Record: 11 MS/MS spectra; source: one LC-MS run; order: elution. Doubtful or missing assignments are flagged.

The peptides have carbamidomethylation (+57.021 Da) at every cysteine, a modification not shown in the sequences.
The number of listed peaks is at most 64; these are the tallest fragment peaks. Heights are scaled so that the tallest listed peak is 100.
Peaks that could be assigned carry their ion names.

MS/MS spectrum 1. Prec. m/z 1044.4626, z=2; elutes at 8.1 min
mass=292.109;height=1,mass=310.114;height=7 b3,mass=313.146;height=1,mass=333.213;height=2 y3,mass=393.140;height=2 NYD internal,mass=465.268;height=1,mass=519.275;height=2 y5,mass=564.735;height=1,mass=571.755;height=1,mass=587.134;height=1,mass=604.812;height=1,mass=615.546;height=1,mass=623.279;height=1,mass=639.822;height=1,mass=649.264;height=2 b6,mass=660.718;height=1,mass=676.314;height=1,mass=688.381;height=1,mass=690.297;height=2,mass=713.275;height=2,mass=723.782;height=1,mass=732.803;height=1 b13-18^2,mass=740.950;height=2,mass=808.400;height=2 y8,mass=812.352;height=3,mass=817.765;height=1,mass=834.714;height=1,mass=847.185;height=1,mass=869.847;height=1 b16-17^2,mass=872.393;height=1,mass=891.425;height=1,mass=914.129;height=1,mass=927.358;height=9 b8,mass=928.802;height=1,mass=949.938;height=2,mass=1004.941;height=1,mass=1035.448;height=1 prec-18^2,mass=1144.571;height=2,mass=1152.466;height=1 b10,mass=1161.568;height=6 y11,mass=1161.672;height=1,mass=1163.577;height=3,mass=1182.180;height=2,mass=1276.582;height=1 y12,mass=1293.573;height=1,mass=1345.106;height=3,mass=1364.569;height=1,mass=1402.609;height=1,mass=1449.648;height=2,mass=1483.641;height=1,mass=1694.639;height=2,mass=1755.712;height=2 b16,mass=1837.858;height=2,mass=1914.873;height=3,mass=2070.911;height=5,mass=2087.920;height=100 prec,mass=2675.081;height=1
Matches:
* GDHPQNYDPQQTTSGEVSK	probable
PTMs: none
Mass error: -4.1 ppm
Share of listed intensity explained: 68%
Order not fixed by the main ion series: G1-H3, P4-N6, P9-Q10, T12-S14, G15-E16, V17-K19

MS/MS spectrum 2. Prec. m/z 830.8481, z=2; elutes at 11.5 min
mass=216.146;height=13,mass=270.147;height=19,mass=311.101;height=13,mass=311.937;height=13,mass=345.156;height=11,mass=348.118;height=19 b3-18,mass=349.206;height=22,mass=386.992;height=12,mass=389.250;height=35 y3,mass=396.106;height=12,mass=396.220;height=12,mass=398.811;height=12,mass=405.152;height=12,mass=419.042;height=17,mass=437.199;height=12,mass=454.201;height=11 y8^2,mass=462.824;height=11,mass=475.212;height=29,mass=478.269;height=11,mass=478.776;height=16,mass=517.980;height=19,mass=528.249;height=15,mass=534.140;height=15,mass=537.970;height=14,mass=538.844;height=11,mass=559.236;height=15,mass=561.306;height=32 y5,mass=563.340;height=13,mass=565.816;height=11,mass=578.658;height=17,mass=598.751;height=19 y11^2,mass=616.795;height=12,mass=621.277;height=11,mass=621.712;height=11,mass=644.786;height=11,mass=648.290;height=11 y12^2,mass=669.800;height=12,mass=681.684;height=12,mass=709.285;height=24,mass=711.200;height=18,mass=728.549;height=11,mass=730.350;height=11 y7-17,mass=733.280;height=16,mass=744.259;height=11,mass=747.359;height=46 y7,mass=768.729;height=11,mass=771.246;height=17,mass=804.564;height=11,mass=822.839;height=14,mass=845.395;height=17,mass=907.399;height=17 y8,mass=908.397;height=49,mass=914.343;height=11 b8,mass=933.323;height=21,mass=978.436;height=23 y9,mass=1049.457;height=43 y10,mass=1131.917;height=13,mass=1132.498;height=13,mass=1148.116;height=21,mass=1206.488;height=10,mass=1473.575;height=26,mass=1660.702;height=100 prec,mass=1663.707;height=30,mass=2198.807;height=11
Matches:
* YSDVM[Oxidation]AACADGDLTR	confident
PTMs: oxidation on M5
Mass error: -3.1 ppm
Share of listed intensity explained: 32%
Species: Halobacterium salinarum
Order not fixed by the main ion series: Y1-D3, A9-D10, G11-D12, L13-R15

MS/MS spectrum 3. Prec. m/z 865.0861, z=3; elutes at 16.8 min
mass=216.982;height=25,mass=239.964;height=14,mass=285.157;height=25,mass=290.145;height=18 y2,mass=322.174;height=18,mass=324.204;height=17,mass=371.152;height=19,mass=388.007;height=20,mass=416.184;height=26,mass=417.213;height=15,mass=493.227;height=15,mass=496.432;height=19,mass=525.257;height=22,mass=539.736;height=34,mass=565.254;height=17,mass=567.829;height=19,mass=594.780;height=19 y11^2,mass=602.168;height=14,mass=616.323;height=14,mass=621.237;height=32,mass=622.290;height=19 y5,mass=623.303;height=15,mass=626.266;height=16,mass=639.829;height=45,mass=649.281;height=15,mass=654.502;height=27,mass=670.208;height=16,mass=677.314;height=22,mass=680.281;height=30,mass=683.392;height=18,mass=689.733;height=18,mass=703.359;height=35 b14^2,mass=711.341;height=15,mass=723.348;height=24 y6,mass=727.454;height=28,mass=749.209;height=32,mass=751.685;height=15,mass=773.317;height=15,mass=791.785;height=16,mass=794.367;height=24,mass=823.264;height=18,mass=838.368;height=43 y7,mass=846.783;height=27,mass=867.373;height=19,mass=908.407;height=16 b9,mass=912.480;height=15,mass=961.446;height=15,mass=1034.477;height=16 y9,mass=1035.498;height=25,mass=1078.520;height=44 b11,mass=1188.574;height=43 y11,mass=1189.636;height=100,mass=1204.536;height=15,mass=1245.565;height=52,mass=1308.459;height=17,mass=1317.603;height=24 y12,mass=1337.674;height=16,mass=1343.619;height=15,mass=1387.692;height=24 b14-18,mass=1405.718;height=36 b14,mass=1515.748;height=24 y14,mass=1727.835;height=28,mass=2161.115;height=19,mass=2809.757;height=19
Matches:
* GEVAEHGIDVAVVEPGPVDTGFQDR	probable
PTMs: none
Mass error: -3.5 ppm
Share of listed intensity explained: 25%
Species: Halobacterium salinarum
Order not fixed by the main ion series: G1-D9, V10-A11, P15-G16, P17-V18, G21-Q23, D24-R25

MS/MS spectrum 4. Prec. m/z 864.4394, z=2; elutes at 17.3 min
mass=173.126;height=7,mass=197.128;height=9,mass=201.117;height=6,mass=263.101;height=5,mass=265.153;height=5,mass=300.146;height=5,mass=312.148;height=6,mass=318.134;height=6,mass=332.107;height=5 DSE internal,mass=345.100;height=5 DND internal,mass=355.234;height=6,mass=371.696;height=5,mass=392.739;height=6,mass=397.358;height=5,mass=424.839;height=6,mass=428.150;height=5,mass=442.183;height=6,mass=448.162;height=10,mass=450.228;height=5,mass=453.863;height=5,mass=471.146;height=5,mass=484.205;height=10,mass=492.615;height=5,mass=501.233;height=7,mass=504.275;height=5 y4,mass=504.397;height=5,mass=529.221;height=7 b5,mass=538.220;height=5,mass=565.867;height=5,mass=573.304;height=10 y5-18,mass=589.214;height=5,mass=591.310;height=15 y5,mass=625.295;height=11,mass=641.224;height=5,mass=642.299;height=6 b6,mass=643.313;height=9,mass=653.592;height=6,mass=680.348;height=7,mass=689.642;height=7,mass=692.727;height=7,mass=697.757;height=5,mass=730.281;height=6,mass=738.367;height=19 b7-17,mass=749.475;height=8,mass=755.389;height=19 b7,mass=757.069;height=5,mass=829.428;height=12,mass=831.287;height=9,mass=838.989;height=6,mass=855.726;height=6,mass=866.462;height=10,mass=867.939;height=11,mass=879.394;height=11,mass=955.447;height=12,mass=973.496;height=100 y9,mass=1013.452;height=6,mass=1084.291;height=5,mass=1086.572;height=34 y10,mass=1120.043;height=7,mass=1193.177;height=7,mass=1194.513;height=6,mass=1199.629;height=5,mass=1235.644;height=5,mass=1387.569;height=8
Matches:
* ADNDLLIPVADSETVR	probable
PTMs: none
Mass error: -5.5 ppm
Share of listed intensity explained: 39%
Species: Halobacterium salinarum
Order not fixed by the main ion series: A1-L5, P8-D11, E13-R16

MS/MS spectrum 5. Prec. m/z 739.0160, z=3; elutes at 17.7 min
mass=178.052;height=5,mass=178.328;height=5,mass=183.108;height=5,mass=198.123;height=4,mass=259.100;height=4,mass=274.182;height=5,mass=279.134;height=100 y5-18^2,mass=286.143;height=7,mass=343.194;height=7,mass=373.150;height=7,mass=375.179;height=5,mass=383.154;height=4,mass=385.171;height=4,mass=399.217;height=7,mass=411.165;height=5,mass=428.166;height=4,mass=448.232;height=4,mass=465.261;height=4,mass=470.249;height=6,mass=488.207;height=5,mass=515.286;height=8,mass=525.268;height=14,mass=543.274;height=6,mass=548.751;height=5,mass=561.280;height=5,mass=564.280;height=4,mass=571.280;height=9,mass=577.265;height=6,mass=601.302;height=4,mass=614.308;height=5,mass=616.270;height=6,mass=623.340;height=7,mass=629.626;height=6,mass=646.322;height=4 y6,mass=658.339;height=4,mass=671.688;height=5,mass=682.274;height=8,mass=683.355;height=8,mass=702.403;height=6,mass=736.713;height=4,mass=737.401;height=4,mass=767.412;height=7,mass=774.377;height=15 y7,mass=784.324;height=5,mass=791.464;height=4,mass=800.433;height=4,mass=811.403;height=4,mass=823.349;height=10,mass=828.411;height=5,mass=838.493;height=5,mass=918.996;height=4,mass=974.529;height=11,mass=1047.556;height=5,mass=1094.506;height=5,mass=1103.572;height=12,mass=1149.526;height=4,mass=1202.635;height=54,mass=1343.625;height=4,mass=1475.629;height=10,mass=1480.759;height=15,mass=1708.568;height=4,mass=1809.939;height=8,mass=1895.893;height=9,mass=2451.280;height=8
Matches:
* AIQDAVSEAAEEQVQAEAEAR	possible

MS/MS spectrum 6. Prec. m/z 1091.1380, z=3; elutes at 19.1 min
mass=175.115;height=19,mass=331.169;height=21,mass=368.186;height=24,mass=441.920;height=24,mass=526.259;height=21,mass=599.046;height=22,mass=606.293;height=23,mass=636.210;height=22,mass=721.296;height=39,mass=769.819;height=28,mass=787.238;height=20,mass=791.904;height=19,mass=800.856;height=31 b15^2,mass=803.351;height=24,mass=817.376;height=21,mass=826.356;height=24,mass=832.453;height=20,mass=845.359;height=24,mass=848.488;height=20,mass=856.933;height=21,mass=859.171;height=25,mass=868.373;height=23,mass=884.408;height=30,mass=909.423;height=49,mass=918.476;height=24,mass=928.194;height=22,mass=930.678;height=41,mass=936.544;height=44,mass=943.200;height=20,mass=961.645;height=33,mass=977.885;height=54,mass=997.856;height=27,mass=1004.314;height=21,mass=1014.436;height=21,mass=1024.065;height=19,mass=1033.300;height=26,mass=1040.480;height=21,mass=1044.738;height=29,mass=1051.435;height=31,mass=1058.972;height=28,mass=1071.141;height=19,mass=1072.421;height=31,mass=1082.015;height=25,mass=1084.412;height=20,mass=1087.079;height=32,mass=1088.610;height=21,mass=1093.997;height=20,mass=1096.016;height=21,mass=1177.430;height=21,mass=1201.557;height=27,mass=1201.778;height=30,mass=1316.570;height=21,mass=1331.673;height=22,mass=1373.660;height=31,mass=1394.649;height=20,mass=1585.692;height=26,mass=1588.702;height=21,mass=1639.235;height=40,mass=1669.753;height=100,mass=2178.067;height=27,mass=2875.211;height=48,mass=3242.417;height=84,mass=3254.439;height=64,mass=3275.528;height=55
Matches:
* VDVDTDHEAMETVGTAFNQM[Oxidation]M[Oxidation]DDLQATVR	possible
* VDVDTDHEAM[Oxidation]ETVGTAFNQM[Oxidation]MDDLQATVR	unlikely
* VDVDTDHEAM[Oxidation]ETVGTAFNQMM[Oxidation]DDLQATVR	unlikely

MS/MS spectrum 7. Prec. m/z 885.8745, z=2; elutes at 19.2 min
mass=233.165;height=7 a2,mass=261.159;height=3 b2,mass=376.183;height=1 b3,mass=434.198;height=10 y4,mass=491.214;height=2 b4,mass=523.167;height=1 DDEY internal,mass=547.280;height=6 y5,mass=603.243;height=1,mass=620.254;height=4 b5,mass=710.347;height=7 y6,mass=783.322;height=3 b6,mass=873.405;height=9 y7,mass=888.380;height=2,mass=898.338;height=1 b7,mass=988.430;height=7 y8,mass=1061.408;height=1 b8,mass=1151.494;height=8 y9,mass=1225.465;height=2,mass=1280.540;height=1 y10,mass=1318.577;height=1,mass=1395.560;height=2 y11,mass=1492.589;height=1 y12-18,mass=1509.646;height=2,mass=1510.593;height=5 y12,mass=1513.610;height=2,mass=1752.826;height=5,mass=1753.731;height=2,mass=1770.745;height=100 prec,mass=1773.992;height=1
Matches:
* FIDDEYDYYLGSDR	confident
PTMs: none
Mass error: -4.3 ppm
Share of listed intensity explained: 91%
Order not fixed by the main ion series: F1-I2, G11-R14

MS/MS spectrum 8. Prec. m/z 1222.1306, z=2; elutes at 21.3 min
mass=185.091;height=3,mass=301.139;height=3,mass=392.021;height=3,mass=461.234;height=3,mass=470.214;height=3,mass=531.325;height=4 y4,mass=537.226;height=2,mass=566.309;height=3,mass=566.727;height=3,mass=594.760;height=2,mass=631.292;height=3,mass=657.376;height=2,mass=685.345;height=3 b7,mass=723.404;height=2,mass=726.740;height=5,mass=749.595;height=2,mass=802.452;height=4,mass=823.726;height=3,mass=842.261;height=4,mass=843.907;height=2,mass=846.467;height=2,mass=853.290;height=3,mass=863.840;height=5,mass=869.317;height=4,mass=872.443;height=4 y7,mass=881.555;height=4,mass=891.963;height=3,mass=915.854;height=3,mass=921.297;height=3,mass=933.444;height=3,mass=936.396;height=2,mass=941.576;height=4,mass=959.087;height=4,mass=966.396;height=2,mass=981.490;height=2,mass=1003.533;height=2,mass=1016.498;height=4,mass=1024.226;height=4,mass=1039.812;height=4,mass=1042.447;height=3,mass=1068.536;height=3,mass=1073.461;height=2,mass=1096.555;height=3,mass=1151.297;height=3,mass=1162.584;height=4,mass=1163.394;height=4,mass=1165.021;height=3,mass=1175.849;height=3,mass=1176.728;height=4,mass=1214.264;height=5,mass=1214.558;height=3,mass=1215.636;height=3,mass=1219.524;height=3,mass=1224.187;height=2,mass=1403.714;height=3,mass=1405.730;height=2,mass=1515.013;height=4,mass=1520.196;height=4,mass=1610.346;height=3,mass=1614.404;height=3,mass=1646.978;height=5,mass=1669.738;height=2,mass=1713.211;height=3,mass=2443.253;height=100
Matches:
* IALDSNAFTPIDSLLPEDKIDR	possible

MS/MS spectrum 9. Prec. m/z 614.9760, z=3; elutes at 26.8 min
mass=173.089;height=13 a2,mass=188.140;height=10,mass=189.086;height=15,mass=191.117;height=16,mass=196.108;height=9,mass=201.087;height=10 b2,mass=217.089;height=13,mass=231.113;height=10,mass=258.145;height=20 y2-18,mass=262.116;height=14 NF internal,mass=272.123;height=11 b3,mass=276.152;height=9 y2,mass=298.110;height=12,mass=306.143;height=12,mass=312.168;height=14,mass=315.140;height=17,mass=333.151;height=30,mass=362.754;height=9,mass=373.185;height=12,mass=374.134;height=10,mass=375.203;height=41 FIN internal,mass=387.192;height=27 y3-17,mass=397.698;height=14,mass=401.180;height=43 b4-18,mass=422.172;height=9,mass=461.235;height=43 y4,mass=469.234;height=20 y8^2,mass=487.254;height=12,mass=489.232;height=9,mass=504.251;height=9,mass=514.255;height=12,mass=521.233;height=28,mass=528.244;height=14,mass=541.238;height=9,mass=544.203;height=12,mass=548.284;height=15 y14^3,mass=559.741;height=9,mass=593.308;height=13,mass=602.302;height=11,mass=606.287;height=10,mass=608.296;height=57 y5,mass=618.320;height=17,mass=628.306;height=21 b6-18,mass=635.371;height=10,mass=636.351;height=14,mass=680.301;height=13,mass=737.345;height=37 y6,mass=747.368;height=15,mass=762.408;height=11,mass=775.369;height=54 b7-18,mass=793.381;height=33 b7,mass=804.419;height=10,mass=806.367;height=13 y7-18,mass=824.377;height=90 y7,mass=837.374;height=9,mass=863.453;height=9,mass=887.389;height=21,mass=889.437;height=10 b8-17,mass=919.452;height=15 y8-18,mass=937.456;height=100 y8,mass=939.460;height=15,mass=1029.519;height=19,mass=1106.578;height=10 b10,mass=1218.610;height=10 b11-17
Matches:
* EAAFINFLLSEFGQEK	confident
PTMs: none
Mass error: -7.5 ppm
Share of listed intensity explained: 58%
Species: Halobacterium salinarum
Order not fixed by the main ion series: E1-A2, F4-F7, G13-Q14, E15-K16

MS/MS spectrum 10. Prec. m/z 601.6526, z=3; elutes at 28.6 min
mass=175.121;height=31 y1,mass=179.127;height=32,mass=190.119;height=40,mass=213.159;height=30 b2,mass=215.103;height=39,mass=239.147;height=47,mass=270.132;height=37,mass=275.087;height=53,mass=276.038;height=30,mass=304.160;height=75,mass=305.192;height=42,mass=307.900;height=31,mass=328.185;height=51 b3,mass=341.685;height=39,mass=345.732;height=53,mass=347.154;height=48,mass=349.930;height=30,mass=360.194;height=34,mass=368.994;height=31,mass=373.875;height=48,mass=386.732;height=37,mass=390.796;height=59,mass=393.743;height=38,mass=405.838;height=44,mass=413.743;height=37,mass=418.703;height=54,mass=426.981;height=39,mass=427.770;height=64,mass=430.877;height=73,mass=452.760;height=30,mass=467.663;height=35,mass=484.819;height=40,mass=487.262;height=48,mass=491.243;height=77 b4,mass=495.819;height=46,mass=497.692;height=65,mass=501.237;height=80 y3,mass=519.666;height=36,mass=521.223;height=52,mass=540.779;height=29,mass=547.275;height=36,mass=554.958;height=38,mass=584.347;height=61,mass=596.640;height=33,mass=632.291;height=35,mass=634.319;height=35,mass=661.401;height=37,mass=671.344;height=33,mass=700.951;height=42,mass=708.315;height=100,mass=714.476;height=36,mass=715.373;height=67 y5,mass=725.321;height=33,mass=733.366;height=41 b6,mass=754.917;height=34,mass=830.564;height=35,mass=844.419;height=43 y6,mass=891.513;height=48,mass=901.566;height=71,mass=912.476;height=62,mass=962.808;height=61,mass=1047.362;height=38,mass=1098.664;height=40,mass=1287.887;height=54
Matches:
* IVDYLELLETLYYR	probable
PTMs: none
Mass error: -7.9 ppm
Share of listed intensity explained: 14%
Species: Halobacterium salinarum
Order not fixed by the main ion series: I1-V2, L5-E6, T10-L11

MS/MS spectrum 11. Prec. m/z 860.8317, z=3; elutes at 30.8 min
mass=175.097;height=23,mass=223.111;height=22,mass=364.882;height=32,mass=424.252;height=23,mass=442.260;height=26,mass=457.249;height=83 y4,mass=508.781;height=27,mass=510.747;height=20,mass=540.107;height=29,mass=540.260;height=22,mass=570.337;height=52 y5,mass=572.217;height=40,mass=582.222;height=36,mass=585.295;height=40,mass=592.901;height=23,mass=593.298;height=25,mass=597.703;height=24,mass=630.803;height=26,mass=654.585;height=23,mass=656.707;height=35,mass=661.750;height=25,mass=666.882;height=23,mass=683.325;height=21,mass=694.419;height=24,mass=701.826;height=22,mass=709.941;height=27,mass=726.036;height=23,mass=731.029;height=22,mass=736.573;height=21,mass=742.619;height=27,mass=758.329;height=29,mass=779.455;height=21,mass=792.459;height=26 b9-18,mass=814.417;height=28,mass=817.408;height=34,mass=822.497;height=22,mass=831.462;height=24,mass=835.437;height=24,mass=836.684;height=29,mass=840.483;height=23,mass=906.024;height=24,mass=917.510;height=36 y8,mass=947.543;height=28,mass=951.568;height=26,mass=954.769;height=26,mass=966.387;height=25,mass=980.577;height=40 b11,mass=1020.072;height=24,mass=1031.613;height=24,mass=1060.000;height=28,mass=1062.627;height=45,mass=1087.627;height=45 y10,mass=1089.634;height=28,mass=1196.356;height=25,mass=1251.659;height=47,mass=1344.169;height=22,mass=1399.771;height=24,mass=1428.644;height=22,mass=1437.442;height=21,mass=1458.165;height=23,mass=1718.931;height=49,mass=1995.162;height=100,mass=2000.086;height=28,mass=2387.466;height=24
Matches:
* EIAGVLGGLGIPAVFVGIFTVLPANR	possible

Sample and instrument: The sample was prepared from Halobacterium salinarum NRC-1. The study tests whether acclimation of Halobacterium salinarum to Early Earth and Mars analogue brines changes cell envelope composition and affects how well envelope proteins survive UV irradiation in brine. Cell envelope extracts from control and brine-acclimated cultures were incubated in a chaotropic brine (E2), with or without UV exposure, and their proteins were profiled by LC-MS/MS. The sample: strain: NRC-1; material: cell envelope extract; extract: cell envelope proteins, tryptic digest. The enzyme used for digestion was trypsin. Measured on maXis.